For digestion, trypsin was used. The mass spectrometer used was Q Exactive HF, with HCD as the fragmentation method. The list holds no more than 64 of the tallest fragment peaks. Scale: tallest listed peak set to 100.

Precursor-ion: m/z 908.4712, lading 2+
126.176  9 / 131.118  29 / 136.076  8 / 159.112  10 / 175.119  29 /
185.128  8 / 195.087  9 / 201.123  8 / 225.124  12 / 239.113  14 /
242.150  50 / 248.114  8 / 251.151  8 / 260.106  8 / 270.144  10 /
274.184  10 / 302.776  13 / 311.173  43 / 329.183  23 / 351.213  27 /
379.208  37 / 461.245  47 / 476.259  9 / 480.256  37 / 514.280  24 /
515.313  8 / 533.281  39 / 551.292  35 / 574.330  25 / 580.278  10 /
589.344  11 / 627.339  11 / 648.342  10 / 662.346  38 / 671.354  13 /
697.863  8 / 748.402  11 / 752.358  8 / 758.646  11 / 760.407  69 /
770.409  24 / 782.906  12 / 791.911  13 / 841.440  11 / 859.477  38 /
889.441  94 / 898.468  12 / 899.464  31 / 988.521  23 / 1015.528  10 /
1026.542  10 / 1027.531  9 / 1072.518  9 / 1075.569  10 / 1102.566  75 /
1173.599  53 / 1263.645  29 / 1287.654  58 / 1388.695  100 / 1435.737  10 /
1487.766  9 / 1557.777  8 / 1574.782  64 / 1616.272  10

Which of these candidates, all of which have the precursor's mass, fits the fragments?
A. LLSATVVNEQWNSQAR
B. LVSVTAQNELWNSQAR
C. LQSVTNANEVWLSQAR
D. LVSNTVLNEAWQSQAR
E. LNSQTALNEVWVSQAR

LQSVTNANEVWLSQAR, candidate C. b and y ions with a match: 3 for A, 2 for B, 14 for C, 2 for D and 2 for E.

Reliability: 99%
Interpreted peaks:
| m/z | ion |
|---|---|
| 175.119 | y1+ |
| 461.245 | y4+ |
| 574.330 | y5+ |
| 760.407 | y6+ |
| 859.477 | y7+ |
| 988.521 | y8+ |
| 1102.566 | y9+ |
| 1173.599 | y10+ |
| 1287.654 | y11+ |
| 1388.695 | y12+ |
| 1487.766 | y13+ |
| 1574.782 | y14+ |
| 242.150 | b2+ |
| 329.183 | b3+ |
| 1557.777 | y14-NH3+ |
| 225.124 | b2-NH3+ |
| 311.173 | b3-H2O+ |
| 899.464 | precursor-H2O++ |
| 201.123 | internal VT |